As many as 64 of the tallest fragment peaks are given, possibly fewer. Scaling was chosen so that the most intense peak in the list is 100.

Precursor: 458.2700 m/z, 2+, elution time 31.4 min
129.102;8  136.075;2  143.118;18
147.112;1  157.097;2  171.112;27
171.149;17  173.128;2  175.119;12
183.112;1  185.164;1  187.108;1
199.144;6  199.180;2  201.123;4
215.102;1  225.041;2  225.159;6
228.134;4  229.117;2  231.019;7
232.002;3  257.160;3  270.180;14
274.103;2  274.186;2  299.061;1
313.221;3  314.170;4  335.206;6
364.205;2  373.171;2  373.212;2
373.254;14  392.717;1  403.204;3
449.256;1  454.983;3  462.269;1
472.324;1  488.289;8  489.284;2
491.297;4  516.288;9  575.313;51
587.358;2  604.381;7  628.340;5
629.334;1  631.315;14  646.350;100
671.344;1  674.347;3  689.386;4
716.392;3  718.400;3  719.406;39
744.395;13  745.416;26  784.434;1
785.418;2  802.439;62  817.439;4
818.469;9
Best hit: LGVASDVVR
ID confidence: 90%
Modified residues: none
Monoisotopic mass: 914.5185 Da
Intensity explained: 69%
Cleavages seen: 7 of 8
Protein match: Glypican-1 (GPC1, P35052)
Location: 227-235
Measured neutral mass: 914.525 Da
Assigned peaks: 175.119 y(1), 274.186 y(2), 373.254 y(3), 575.313 y(5), 646.350 y(6), 745.416 y(7), 373.212 y(7)(2+), 802.439 y(8), 171.112 b(2), 270.180 b(3), 257.160 y(2)-17, 628.340 y(6)-18, 364.205 y(7)-18(2+), 784.434 y(8)-18, 785.418 y(8)-17, 392.717 y(8)-18(2+), 143.118 a(2), 449.256 precursor-18(2+), 129.102 internal-GV-28, 157.097 internal-GV, 171.149 internal-VV-28, 187.108 internal-DV-28, 199.144 internal-VV, 215.102 internal-DV, 228.134 internal-GVA, 274.103 internal-ASD, 314.170 internal-DVV, 373.171 internal-VASD

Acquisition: Derived from Homo sapiens. Spectra were acquired by HCD fragmentation.